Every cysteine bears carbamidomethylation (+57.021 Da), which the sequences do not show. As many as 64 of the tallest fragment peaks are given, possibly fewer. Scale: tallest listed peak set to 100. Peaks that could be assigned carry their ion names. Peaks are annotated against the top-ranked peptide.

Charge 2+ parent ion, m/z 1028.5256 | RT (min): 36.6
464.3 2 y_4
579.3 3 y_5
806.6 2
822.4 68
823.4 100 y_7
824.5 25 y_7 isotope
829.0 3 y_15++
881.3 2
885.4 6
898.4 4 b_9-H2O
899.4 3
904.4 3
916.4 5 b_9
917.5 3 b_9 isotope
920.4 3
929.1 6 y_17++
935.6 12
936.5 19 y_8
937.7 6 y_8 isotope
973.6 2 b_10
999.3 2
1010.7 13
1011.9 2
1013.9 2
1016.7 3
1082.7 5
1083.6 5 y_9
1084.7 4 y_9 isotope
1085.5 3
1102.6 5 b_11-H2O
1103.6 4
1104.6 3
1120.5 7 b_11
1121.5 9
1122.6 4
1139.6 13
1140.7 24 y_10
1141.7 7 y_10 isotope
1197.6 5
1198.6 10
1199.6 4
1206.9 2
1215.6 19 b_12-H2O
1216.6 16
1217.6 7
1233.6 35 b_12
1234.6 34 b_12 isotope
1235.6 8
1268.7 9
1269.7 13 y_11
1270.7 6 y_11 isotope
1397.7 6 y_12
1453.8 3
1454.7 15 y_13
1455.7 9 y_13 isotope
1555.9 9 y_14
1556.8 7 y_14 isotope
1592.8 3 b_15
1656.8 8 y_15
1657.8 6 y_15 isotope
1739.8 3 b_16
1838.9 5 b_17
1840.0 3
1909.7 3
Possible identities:
- AQSLTTGQEGFIPFN[Deamidated]FVAK, almost certain, 98%
Modifications: deamidation on N15
Elemental formula: C95H142N22O29
Theoretical neutral mass: 2055.0313 Da
Mass error: +2.6 ppm
Explained intensity: 64%
Bond coverage: 14 of 18
Protein's organism: Homo sapiens
Measured neutral mass: 2055.037 Da

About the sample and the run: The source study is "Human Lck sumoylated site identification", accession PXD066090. The sample material stems from Homo sapiens. Recorded for this sample: strain: HEK293T; material: cells; genotype: overexpression of Flag-Lck and Myc-SUMO1 T95R; extract: anti-Flag immunoprecipitate, SDS-PAGE gel band. The protease used was trypsin. MS2 spectra: CID, acquired on LTQ Orbitrap Elite. Fragment tolerance: 0.5 m/z.